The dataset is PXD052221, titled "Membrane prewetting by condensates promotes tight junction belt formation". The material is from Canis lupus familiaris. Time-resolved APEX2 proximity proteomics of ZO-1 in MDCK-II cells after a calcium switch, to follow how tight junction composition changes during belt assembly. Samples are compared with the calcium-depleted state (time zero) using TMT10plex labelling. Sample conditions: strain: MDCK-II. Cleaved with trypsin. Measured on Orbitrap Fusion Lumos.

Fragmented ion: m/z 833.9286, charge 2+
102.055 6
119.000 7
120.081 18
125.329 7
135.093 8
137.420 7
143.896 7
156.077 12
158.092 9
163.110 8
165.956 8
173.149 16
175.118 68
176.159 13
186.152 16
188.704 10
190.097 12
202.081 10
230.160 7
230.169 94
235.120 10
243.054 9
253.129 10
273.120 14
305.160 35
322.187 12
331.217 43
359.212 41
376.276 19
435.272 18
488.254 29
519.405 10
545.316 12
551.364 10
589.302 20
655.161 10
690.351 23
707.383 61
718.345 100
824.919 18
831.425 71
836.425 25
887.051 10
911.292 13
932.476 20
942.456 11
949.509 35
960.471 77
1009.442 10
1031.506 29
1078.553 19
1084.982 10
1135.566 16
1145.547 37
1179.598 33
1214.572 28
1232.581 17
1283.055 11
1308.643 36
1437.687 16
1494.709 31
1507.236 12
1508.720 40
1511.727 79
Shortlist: {"(tmt)-EETELEANSIFR": "99%"}
PTMs: a TMT 6/10/11-plex tag on the N-terminus | Molecular formula: C69[13C]4H116N17[15N]O26 | Calculated mass: 1665.8413 Da | Intensity explained: 69% | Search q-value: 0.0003 | Order not fixed by the main ion series: none
Peak annotations:
ion	m/z
b4	718.345
intact tag	230.169
b6	960.471
b5	831.425
y1	175.118
y6	707.383
a1	331.217
b1	359.212
b8	1145.547
y11	1308.643
y2-NH3	305.160
y8	949.509
y10	1179.598
b2	488.254
b7	1031.506
b9-H2O	1214.572
y7	836.425
y6-NH3	690.351
b3	589.302
y8-NH3	932.476
y9	1078.553
imm. F	120.081
p-H2O^2+	824.919
y3	435.272
b9	1232.581
ANS internal	273.120
y2	322.187
b6-H2O	942.456
NS internal	202.081
y1-NH3	158.092
imm. E	102.055